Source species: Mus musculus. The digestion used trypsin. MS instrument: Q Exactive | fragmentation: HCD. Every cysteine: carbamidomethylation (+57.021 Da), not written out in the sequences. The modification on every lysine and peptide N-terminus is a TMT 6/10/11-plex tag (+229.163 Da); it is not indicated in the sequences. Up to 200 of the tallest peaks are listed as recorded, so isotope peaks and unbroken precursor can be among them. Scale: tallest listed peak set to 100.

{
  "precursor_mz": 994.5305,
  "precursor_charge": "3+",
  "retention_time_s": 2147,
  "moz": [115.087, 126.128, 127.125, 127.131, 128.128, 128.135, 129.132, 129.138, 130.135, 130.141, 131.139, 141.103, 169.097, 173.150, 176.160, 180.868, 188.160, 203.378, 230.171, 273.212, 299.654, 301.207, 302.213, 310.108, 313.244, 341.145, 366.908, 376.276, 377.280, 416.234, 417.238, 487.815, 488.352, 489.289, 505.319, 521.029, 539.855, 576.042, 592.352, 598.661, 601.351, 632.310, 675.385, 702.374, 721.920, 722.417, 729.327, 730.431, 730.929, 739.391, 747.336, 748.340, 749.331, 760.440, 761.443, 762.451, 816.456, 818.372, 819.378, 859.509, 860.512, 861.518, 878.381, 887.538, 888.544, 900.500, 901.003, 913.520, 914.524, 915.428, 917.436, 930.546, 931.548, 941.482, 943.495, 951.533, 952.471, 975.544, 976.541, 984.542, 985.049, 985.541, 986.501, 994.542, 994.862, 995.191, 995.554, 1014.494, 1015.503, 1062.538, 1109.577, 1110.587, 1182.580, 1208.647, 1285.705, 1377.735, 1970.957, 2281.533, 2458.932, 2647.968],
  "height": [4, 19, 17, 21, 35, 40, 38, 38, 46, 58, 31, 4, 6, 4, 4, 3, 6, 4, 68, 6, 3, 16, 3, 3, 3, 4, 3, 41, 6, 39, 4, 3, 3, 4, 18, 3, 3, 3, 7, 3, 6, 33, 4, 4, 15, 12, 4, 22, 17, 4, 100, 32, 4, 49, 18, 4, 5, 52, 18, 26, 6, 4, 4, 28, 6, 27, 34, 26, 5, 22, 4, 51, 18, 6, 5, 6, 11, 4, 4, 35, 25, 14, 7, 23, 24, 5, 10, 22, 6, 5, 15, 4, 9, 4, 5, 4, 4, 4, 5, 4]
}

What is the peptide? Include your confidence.
ADTDDAPVPAPAGDQKDVPASEK
Est. probability: 0.99

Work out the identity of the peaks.
reporter	126.128
reporter	127.125
reporter	127.131
reporter	128.128
reporter	128.135
reporter	129.132
reporter	129.138
reporter	130.135
reporter	130.141
reporter	131.139
int(AP-CO)	141.103
int(AP)	169.097
tag ion	230.171
a1	273.212
b1	301.207
b1 M+1	302.213
int(PAGD)	341.145
y1	376.276
y1 M+1	377.280
b2	416.234
b2 M+1	417.238
a3	489.289
y2	505.319
y3	592.352
int(DQK)	601.351
b4	632.310
y9-NH3 2+	721.920
y9-NH3 2+ M+1	722.417
b5-H2O	729.327
y9 2+	730.431
y9 2+ M+1	730.929
b5	747.336
b5 M+1	748.340
y5	760.440
y5 M+1	761.443
y5 M+2	762.451
y11 2+	816.456
b6	818.372
b6 M+1	819.378
y6	859.509
y6 M+1	860.512
y6 M+2	861.518
y13 2+	900.500
y13 2+ M+1	901.003
b7	915.428
y15-H2O 2+	975.544
y15 2+	984.542
y15 2+ M+1	985.049
a8	986.501
b8	1014.494
b8 M+1	1015.503
b10	1182.580

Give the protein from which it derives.
Nucleobindin-1 (Nucb1, Q02819), residues 420 to 442.